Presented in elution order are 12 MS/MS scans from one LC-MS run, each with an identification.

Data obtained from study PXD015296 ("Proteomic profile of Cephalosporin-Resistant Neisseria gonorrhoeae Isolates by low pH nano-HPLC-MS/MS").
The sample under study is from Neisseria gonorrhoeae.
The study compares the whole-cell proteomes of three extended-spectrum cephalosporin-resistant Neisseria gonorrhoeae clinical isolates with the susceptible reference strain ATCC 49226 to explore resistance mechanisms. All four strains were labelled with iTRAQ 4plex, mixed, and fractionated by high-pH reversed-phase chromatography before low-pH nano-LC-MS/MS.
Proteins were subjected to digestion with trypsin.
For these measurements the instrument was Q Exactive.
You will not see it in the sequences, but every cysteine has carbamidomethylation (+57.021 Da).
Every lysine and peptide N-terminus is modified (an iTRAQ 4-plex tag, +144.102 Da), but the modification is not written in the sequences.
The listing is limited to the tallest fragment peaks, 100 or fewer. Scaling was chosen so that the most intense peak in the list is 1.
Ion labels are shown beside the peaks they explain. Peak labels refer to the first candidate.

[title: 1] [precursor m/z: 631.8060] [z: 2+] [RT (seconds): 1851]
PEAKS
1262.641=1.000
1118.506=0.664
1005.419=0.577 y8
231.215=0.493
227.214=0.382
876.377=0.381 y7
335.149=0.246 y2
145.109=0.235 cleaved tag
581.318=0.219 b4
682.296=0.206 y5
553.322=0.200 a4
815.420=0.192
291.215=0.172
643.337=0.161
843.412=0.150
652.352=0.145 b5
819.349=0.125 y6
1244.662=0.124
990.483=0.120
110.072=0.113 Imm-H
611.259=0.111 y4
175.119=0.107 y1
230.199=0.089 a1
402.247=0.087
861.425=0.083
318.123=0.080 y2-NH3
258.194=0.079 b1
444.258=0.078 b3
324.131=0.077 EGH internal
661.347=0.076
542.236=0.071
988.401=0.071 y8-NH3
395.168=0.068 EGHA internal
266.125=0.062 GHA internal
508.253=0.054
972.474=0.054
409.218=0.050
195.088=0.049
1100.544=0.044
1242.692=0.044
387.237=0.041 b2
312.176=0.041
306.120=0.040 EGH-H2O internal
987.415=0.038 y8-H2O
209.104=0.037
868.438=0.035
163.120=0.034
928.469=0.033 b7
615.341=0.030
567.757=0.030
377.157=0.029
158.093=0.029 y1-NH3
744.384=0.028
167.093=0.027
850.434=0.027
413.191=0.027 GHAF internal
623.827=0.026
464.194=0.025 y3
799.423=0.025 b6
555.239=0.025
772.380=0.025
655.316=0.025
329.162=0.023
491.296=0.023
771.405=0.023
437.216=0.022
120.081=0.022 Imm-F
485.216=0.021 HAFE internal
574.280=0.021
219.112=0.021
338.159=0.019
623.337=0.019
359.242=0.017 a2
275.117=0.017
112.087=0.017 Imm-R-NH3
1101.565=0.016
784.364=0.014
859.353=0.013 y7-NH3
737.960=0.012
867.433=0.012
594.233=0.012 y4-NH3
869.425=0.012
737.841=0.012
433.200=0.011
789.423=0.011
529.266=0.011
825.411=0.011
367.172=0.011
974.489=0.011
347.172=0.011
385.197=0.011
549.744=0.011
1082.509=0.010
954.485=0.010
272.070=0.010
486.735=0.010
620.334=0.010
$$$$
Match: IEGHAFECR
Probability: 0.99
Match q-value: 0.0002
Order taken from the database: none

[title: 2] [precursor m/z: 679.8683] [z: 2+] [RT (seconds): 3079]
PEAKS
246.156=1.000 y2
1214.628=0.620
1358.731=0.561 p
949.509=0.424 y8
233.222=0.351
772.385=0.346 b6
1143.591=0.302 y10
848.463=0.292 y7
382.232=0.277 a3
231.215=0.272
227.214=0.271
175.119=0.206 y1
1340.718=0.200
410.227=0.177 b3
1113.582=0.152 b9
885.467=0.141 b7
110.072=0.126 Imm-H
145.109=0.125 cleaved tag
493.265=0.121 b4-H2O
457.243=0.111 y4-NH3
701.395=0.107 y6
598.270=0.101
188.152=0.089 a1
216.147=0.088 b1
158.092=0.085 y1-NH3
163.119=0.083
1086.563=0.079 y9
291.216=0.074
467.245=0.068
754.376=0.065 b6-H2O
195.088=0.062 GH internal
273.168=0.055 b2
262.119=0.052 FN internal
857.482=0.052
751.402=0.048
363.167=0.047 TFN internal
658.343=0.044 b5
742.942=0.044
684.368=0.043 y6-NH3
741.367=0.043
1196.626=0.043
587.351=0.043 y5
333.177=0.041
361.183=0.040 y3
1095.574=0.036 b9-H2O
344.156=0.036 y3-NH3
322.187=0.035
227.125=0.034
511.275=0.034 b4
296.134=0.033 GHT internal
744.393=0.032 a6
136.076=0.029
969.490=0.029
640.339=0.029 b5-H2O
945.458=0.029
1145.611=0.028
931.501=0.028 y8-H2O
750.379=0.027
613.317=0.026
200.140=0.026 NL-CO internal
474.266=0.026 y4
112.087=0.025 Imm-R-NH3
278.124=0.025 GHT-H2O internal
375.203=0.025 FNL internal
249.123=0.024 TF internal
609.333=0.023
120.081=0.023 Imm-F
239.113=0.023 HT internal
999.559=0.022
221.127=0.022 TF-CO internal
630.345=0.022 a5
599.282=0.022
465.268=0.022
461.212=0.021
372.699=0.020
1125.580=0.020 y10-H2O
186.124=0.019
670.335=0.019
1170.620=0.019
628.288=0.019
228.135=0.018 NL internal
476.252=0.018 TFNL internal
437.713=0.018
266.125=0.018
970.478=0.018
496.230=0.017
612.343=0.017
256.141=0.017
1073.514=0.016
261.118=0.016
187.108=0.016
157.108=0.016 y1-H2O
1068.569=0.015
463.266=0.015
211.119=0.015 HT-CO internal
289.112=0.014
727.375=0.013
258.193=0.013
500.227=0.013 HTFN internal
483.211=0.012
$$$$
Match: AGHTFNLLDAR
Probability: 0.99
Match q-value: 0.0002
Organism: Neisseria gonorrhoeae
Order taken from the database: none

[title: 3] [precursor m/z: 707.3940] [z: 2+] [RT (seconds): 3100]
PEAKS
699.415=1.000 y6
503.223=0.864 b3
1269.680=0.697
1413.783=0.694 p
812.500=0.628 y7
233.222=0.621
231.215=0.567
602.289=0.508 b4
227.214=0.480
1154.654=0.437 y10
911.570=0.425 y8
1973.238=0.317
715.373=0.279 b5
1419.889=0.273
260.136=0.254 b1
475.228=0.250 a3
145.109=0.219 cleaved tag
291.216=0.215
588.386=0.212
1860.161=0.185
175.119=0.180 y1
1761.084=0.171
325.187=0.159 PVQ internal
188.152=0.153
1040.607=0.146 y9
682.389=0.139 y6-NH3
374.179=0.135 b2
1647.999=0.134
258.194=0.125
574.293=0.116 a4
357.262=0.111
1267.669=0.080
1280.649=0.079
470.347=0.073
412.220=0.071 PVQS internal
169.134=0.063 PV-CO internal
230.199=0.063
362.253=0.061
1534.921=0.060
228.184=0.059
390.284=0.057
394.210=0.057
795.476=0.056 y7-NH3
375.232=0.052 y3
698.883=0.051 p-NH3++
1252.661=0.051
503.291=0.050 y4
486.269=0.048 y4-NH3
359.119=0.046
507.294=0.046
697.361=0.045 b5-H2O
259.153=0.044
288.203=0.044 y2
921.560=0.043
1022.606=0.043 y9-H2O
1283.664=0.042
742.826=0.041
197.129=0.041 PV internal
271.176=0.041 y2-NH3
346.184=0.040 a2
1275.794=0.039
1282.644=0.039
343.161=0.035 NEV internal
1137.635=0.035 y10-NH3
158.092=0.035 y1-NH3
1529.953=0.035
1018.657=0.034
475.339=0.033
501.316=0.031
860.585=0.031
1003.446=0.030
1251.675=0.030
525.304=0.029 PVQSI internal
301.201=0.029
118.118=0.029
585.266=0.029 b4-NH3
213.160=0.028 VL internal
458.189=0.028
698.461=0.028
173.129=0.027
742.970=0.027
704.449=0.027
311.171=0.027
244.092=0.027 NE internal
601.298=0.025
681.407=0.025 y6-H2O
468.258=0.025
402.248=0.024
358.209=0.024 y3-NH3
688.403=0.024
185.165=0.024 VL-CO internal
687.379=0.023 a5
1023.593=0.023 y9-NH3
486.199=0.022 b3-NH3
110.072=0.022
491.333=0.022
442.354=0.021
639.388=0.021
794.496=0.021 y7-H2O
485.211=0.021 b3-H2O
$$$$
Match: DNEVLPVQSIR
Probability: 0.99
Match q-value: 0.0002
Order taken from the database: P6-V7

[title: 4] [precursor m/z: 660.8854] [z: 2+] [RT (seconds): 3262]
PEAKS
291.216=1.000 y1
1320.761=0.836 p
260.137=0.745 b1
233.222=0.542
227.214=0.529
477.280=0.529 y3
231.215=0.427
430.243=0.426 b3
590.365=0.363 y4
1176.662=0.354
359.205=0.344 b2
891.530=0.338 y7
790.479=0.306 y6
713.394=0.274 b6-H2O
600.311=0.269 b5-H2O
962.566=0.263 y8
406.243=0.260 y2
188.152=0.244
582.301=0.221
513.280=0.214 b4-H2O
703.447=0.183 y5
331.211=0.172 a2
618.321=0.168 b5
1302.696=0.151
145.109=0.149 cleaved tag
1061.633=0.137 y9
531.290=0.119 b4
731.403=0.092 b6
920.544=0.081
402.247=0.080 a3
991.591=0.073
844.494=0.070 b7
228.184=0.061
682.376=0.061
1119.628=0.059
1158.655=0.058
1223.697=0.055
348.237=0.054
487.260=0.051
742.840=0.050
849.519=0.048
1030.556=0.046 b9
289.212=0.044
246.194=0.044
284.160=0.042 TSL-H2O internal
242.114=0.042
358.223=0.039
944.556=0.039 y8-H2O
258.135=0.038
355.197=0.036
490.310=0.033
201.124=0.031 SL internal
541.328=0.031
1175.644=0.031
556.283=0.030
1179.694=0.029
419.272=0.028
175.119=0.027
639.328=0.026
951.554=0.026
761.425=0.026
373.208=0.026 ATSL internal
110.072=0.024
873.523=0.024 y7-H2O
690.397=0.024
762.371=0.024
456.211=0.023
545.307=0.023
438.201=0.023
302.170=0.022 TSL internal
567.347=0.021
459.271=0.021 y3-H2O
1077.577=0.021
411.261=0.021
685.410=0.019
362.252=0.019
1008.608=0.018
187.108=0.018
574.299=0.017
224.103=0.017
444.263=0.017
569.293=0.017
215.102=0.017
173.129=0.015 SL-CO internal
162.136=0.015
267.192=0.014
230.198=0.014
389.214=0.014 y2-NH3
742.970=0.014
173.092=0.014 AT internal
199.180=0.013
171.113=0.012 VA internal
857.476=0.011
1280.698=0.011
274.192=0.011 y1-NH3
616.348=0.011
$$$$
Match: DVATSLIADK
Probability: 0.99
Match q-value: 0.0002
Organism: Neisseria gonorrhoeae
Order taken from the database: none
Likely interfering peptide: KSTPFAAQVAAEAAGK (3+), giving y2 348.237, y3 419.272, y4 490.310, y6 690.397, y7 761.425, b6 920.544

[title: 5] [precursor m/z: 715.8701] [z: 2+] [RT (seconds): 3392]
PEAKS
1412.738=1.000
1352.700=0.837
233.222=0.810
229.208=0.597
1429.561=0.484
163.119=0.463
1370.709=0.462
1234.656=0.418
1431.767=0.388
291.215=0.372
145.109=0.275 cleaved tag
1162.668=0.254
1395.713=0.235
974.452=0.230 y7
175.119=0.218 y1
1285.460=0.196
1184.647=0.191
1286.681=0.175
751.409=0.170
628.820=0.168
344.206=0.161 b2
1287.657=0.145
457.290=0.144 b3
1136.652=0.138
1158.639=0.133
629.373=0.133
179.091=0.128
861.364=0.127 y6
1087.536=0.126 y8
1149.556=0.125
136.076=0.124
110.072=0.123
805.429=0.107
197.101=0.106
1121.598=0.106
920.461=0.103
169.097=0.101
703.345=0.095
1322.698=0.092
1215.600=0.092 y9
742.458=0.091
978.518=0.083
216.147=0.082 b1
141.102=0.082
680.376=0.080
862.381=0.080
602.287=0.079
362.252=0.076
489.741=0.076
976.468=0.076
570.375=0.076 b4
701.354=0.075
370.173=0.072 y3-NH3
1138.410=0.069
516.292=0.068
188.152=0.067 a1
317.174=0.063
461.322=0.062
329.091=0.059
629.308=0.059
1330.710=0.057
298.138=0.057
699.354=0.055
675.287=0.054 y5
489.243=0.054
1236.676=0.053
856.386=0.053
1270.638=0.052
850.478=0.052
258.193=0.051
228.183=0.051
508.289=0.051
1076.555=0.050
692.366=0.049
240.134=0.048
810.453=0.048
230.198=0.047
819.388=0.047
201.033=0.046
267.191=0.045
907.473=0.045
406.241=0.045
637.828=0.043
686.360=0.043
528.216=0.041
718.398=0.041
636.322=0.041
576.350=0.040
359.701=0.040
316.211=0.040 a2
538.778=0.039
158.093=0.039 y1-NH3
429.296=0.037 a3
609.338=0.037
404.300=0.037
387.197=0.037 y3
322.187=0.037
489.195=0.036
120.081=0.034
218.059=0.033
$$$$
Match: AQILWCQPDR
Probability: 0.90
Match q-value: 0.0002
Organism: Neisseria gonorrhoeae
Order taken from the database: C6-Q7, P8-D9

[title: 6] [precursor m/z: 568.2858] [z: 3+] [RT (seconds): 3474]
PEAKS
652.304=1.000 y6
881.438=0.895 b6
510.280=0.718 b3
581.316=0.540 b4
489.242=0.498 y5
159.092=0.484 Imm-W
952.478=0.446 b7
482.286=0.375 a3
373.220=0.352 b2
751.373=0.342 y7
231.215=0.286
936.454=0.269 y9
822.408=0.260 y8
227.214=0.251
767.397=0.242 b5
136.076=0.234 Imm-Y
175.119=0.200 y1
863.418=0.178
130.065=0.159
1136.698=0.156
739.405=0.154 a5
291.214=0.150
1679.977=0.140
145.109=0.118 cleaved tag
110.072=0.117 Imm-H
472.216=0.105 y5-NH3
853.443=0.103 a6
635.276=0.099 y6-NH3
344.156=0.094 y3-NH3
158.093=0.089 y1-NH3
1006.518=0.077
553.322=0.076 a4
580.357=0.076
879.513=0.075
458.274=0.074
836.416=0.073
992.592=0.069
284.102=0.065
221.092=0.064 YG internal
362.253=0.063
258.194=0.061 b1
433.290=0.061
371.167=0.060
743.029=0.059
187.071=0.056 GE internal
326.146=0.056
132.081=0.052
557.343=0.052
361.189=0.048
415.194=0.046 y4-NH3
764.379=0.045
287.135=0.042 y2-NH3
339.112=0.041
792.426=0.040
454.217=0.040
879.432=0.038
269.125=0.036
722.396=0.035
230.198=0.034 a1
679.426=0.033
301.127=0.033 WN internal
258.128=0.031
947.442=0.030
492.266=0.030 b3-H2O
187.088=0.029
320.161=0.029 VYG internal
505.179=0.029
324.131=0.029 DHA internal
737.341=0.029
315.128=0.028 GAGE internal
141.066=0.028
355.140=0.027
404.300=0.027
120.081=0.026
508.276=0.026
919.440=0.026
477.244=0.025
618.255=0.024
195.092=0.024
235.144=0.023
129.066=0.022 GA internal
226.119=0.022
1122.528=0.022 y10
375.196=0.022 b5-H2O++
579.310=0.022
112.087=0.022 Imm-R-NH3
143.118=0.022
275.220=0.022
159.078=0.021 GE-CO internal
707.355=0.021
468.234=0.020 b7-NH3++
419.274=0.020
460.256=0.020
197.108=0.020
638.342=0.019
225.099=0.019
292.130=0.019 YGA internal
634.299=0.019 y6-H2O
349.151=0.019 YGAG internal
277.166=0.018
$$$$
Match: LDHAWNAVYGAGER
Probability: 0.99
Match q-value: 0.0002
Order taken from the database: G10-E13

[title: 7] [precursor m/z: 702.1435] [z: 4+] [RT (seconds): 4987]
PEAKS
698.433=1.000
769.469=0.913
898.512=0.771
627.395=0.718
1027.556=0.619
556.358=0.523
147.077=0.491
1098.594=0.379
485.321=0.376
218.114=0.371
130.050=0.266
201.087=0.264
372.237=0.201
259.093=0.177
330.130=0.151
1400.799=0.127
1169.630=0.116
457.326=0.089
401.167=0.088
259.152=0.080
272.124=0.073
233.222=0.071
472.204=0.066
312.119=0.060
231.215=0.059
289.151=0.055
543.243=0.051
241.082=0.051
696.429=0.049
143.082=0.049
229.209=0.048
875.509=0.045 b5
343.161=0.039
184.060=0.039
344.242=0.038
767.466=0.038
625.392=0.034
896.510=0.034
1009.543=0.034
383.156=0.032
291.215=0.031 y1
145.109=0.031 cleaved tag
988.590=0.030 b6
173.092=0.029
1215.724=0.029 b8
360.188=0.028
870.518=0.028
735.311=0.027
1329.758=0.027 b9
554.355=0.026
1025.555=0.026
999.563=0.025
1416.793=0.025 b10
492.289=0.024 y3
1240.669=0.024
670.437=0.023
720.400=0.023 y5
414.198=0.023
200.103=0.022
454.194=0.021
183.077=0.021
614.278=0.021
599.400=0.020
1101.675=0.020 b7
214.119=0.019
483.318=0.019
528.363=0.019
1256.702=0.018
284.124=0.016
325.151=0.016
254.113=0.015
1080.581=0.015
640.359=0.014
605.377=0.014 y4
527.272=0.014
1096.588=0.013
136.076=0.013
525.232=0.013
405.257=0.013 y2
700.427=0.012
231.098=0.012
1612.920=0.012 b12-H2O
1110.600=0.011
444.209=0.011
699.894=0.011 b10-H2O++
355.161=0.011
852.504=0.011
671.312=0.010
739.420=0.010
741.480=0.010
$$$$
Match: SEKLEILNNSITIDNIDLSNK
Probability: 0.90
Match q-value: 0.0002
Organism: Neisseria gonorrhoeae
Order taken from the database: S1-E5, I11-I16

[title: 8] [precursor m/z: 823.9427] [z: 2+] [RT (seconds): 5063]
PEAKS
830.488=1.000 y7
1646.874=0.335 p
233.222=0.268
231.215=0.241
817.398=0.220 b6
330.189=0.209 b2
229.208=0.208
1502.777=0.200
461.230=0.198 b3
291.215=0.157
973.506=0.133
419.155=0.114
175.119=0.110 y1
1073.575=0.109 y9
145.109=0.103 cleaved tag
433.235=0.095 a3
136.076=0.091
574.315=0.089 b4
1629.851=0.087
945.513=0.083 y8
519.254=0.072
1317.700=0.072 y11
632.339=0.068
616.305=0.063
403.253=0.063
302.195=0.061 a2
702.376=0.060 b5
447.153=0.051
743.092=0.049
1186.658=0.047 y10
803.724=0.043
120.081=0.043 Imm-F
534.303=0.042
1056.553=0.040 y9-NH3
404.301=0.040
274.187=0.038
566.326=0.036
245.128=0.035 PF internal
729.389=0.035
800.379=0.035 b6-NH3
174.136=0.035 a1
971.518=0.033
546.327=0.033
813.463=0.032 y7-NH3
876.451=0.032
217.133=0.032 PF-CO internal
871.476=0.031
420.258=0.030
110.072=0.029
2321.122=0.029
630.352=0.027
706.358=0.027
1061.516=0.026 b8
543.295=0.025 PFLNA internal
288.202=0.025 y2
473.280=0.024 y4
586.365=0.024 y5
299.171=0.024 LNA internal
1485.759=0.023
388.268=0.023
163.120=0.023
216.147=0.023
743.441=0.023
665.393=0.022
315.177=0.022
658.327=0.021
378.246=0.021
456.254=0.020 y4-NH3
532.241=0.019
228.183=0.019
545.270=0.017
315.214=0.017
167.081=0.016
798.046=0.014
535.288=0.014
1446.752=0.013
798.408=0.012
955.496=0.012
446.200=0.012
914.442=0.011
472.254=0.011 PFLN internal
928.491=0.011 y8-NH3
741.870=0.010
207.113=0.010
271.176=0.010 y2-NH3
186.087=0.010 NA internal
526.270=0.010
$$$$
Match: GQMLQDPFLNALR
Probability: 0.99
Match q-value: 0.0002
Organism: Neisseria gonorrhoeae
Order taken from the database: G1-Q2, P7-F8, N10-A11

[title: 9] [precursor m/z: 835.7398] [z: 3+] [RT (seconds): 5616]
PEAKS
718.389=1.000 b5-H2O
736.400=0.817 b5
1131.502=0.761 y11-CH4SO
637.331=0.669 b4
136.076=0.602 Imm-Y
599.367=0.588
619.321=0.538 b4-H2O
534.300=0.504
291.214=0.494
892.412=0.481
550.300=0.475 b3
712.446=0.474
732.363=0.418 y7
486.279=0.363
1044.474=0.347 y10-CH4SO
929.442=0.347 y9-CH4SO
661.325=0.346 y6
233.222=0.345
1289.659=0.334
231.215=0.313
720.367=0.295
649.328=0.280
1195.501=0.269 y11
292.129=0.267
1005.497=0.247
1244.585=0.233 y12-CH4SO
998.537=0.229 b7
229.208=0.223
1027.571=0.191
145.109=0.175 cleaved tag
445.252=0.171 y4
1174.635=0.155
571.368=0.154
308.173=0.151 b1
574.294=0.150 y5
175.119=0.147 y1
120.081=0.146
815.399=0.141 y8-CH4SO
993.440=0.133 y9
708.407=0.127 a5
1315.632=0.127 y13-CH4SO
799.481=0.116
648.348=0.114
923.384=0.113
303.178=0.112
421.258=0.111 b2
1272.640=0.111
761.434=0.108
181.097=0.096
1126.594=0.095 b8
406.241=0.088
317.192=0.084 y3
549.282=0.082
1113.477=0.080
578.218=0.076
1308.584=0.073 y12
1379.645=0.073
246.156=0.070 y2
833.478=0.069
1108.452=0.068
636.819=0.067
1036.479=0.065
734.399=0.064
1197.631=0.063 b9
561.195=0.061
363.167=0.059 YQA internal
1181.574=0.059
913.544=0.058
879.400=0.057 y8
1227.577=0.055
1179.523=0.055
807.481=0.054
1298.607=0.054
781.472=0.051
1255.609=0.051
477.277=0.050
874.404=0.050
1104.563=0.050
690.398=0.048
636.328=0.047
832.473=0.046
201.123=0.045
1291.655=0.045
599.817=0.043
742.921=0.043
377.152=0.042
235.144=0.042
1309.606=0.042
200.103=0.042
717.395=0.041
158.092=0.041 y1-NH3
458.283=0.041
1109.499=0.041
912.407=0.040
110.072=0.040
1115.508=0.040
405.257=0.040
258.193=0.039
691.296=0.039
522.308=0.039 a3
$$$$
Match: YLESVVYQALSDNM(ox)ASEQAAR
Probability: 0.99
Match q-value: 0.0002
Organism: Neisseria gonorrhoeae
Order taken from the database: V6-Y7, S11-D12

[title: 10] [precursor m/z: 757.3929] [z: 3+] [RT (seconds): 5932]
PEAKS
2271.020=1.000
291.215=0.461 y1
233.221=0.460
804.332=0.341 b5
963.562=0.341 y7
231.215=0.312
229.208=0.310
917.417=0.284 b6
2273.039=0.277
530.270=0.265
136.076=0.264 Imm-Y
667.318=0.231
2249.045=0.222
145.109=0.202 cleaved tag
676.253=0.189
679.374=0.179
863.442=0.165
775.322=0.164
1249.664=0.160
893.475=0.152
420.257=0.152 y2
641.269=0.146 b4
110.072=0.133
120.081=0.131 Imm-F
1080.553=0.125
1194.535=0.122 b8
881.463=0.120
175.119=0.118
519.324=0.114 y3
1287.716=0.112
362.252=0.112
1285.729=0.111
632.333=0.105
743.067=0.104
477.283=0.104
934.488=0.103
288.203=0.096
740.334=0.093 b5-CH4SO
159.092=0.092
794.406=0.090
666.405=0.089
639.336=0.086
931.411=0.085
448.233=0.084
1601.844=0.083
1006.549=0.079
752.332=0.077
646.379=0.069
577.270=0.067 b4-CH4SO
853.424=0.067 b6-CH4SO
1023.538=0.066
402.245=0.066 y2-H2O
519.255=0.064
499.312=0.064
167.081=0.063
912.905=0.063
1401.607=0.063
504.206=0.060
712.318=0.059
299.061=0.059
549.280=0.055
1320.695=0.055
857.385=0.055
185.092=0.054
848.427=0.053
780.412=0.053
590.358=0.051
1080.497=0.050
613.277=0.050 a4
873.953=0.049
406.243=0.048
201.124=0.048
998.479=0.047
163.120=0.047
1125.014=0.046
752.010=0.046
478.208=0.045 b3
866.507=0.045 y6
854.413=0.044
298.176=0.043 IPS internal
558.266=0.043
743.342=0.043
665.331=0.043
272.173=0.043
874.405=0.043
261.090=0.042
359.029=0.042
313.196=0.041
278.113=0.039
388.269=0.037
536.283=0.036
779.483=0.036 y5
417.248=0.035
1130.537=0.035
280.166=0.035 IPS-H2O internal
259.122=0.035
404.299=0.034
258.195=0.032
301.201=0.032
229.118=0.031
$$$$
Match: M(ox)EGYYLYNIPSLFVEK
Probability: 0.99
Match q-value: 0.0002
Order taken from the database: M1-G3, Y7-N8, L12-F13

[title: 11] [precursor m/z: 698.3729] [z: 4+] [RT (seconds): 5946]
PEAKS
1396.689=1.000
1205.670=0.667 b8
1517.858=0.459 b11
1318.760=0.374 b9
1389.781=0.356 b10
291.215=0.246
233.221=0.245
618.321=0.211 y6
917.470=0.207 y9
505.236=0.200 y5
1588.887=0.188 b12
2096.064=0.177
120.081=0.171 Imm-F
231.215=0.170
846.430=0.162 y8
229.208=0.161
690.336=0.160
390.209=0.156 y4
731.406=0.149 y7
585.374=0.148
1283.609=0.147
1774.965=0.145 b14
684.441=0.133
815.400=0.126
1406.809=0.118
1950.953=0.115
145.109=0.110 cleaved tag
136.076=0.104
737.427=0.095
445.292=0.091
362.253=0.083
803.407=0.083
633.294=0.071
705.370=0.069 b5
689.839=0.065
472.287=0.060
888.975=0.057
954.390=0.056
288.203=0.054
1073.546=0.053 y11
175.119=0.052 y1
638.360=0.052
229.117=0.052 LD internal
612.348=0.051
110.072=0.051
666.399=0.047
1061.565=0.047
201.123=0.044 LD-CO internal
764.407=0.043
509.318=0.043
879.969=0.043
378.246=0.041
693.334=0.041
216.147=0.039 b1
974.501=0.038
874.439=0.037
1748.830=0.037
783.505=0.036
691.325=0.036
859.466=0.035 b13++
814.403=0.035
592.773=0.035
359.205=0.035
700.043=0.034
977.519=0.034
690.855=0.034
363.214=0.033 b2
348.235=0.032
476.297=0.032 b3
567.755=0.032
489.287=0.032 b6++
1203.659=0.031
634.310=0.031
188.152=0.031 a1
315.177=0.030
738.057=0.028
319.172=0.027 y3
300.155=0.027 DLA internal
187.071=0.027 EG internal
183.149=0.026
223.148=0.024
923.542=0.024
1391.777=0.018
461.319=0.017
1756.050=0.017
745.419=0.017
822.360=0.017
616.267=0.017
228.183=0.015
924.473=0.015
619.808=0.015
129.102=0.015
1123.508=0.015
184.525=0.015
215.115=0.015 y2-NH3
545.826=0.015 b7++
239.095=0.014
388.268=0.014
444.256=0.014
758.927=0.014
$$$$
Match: AFLNDKLDLAQAEGVADLIDASGR
Probability: 0.90
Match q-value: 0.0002
Organism: Neisseria gonorrhoeae
Order taken from the database: N4-D5, S22-G23

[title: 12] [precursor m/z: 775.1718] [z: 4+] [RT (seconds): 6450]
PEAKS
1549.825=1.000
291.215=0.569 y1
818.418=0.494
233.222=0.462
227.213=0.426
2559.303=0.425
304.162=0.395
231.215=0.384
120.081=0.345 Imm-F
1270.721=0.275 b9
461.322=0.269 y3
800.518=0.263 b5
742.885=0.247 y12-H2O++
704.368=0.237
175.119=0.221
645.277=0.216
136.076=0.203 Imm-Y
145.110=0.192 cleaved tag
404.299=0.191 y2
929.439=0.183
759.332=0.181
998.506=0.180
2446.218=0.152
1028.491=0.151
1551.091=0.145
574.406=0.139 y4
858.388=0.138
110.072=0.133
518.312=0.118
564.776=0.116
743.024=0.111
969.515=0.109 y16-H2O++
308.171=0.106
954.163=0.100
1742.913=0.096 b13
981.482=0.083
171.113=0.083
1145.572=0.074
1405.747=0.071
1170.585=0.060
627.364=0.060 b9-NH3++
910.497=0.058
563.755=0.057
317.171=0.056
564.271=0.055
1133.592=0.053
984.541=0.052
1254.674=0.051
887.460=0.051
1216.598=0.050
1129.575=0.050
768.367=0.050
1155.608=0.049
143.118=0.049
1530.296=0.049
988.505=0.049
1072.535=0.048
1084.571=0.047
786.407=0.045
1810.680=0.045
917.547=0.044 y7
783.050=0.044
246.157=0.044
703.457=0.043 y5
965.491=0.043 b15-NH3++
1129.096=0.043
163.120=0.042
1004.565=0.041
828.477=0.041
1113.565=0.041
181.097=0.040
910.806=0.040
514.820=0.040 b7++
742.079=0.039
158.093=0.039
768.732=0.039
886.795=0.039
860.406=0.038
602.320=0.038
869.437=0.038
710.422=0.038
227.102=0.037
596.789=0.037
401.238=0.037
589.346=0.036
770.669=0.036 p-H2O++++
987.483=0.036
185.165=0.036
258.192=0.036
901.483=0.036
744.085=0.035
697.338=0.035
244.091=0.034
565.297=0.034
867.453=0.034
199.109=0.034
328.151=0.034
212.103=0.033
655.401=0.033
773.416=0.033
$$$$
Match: KVVNAIDNQPNNFGFAYDVELGIK
Probability: 0.90
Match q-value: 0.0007
Organism: Neisseria gonorrhoeae
Order taken from the database: K1-A5, I6-D7, N8-Q9, P10-F13, G14-Y17, D18-V19